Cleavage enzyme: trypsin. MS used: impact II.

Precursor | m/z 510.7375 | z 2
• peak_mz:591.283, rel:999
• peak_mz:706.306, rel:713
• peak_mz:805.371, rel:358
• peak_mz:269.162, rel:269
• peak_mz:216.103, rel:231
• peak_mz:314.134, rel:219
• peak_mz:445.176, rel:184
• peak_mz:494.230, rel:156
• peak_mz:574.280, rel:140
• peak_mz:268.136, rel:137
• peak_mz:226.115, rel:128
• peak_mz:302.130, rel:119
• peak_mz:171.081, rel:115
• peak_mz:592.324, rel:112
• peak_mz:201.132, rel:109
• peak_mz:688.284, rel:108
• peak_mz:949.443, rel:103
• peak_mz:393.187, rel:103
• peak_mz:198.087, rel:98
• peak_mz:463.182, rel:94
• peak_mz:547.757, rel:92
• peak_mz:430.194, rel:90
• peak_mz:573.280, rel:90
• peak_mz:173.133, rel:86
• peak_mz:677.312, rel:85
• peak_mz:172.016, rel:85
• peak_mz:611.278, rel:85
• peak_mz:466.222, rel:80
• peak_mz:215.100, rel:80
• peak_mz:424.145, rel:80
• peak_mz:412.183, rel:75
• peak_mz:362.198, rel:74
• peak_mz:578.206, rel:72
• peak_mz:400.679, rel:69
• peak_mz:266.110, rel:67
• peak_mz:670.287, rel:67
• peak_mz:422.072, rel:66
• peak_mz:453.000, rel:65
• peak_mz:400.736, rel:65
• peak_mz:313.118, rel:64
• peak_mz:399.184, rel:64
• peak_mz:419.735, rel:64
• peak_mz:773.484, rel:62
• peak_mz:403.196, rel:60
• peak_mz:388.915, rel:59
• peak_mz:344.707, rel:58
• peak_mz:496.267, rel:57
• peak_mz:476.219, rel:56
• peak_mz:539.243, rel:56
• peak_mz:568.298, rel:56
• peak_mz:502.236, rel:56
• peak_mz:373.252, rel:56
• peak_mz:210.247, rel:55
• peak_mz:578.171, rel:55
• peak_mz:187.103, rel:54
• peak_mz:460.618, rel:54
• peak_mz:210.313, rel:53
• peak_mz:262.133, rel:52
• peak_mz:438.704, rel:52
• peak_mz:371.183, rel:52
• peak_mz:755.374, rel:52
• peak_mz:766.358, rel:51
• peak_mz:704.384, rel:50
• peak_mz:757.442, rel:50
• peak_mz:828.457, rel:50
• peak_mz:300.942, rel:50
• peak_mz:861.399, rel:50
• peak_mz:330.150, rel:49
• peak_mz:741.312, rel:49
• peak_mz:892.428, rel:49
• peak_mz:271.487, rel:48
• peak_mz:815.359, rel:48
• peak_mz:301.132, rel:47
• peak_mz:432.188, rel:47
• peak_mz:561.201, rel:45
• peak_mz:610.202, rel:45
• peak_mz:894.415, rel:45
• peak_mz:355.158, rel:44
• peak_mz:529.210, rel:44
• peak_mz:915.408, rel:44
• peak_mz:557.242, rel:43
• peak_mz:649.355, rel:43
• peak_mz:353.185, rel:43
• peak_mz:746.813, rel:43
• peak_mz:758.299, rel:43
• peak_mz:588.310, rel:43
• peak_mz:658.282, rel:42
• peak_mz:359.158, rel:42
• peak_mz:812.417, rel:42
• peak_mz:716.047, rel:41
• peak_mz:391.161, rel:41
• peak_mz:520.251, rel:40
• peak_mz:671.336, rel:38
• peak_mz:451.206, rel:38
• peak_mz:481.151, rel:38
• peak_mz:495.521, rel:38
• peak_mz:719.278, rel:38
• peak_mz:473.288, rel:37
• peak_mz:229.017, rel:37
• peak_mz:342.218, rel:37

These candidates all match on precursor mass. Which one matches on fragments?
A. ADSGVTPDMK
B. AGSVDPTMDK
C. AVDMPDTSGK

Best fit: B

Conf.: 99%
Annotation:
393.187	y3
494.230	y4
591.283	y5
706.306	y6
805.371	y7
403.196	y7^2+
949.443	y9
430.194	b5
476.219	y4-H2O
573.280	y5-H2O
688.284	y6-H2O
466.222	y9-H2O^2+
198.087	b3-H2O
412.183	b5-H2O
741.312	b8-H2O
314.134	internal DPT
330.150	internal PTM
359.158	internal GSVD
445.176	internal DPTM